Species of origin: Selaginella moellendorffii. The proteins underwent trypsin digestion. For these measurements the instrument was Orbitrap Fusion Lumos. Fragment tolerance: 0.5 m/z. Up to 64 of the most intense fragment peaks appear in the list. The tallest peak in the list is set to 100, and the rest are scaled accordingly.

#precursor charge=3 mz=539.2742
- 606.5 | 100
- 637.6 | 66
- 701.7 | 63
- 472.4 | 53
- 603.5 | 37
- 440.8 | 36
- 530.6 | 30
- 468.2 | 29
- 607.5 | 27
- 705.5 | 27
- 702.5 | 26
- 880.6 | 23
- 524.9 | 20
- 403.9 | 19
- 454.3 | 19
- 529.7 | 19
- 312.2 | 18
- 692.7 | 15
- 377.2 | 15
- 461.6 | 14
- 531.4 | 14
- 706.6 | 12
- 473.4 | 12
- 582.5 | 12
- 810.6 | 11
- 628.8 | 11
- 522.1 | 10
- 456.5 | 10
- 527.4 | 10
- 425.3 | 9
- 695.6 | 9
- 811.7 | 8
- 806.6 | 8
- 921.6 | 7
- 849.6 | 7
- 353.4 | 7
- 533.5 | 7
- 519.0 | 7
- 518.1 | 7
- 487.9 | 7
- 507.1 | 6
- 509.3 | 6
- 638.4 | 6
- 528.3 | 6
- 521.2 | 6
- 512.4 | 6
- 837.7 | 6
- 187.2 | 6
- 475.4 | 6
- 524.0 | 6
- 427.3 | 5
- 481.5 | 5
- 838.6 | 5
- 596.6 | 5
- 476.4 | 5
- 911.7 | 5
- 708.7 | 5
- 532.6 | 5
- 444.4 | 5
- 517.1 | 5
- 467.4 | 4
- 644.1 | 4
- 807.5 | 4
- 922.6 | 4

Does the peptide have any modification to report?
The answer is no.

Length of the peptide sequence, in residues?
14 residues long.

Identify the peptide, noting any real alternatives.
1) TIKPAAIDTYDDHR | 99%

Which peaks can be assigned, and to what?
187.2 a2; 312.2 y2; 403.9 y6^2; 425.3 y11^3; 427.3 y3; 456.5 b9^2; 461.6 y7^2; 468.2 y12^3; 518.1 y8^2; 582.5 b6; 637.6 y11^2; 692.7 y12-18^2; 695.6 b7; 701.7 y12^2; 705.5 y5; 706.6 y5 isotope; 806.6 y6; 807.5 y6 isotope; 810.6 b8; 911.7 b9; 921.6 y7; 922.6 y7 isotope

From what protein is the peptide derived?
3-phosphoshikimate 1-carboxyvinyltransferase (SELMODRAFT_162776, D8TBU1), residues 400 to 413; the same sequence is also encoded elsewhere (other genes: 1).

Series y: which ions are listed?
y2, y3, y5, y6, y7, y8, y11 and y12.

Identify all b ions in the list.
b6, b7, b8 and b9.

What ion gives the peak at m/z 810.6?
m/z 810.6: b8, the first 8 residues (TIKPAAID), charge 1+.